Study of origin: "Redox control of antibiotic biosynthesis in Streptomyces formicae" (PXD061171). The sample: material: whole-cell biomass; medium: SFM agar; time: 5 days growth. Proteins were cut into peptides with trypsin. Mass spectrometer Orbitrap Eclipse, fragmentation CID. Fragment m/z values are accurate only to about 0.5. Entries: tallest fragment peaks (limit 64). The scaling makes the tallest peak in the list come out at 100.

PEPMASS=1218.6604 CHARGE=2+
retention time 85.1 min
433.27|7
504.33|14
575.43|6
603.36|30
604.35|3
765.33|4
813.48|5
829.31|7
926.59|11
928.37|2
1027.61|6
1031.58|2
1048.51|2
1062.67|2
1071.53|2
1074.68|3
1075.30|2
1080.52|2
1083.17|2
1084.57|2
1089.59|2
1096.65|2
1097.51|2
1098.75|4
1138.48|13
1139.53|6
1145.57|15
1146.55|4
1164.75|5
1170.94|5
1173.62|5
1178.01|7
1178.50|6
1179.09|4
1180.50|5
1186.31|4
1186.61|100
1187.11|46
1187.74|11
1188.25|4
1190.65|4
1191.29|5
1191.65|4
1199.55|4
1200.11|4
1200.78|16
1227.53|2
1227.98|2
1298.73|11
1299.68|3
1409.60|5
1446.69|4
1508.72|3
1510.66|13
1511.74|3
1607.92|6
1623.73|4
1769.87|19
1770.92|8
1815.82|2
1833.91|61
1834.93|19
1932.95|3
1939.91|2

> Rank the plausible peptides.
(tmtpro)-QAVPLITAEAPLVGTGM(ox)EYR (confident)

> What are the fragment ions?
1833.91,y17+
603.36,b3+
1834.93,y17+ isotope
504.33,b2+
1138.48,y10+
1510.66,y14+
1298.73,b10+
926.59,b6+
433.27,b1+
829.31,y7+
575.43,a3+
1027.61,b7+
1139.53,y10+ isotope
1607.92,b13+
1409.60,y13+
813.48,b5+
1098.75,b8+
1623.73,y15+
1511.74,y14+ isotope
1932.95,y18+
1299.68,b10+ isotope
1508.72,b12+
604.35,b3+ isotope
1080.52,b8-H2O+
1815.82,y17-H2O+
928.37,y8+

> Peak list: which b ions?
b1, b2, b3, b5, b6, b7, b8, b10, b12 and b13.

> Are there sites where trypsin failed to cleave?
None.

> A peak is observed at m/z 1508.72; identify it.
At m/z 1508.72 the ion is b12+, which denotes the first 12 residues (QAVPLITAEAPL), charge 1+.

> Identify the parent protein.
DNA-directed RNA polymerase subunit beta (rpoB, A0A291QE99), residues 600 to 619.